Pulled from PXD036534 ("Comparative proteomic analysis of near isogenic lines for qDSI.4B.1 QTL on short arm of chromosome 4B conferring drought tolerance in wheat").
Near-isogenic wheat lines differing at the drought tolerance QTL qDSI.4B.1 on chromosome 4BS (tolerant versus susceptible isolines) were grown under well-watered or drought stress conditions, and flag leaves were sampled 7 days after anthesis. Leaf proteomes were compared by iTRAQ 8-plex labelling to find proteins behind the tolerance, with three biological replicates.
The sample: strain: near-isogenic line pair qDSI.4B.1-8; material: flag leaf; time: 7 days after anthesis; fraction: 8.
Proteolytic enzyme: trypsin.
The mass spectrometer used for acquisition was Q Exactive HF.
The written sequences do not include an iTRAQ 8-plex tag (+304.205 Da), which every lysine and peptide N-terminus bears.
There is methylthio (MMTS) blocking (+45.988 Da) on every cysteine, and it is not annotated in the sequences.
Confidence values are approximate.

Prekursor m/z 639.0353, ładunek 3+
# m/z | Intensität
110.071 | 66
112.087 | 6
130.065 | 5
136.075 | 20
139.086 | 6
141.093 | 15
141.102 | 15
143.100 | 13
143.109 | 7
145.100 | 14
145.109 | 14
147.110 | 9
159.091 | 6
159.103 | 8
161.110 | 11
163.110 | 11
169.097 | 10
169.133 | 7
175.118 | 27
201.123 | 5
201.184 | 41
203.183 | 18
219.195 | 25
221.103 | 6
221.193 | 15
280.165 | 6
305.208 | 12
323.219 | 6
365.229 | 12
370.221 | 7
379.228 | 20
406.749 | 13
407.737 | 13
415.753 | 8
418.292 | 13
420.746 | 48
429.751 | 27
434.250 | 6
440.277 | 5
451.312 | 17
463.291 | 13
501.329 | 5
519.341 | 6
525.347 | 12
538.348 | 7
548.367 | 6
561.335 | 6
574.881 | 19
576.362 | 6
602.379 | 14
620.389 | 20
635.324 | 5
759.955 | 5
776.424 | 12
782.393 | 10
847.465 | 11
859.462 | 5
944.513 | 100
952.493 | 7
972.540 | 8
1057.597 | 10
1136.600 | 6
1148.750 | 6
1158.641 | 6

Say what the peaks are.
110.07 → imm H
112.09 → imm R-NH3
141.10 → int(PA-CO)
169.10 → int(PA)
175.12 → y1
201.12 → int(SL)
370.22 → b4-H2O++
379.23 → b4++
418.29 → b1
420.75 → b5-H2O++
429.75 → b5++
501.33 → b2-H2O
519.34 → b2
561.34 → y5
602.38 → b3-H2O
620.39 → b3
776.42 → y7
847.47 → y8
944.51 → y9
1057.60 → y10
1158.64 → y11

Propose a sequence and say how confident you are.
LTTHTIPASQSLVSR
Certainty: firm
Runners-up: none

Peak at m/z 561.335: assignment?
Identity of m/z 561.335: y5 - the last 5 residues (SLVSR), charge 1+.

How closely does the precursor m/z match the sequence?
Expected m/z 639.0353; deviation 0.0 ppm.

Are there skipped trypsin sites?
Count: 0.

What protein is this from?
Protein transport protein Sec24-like (CAMPLR22A2D_LOCUS123, A0A9R1EM34), residues 338 to 352; number of other genes with the same peptide: 4.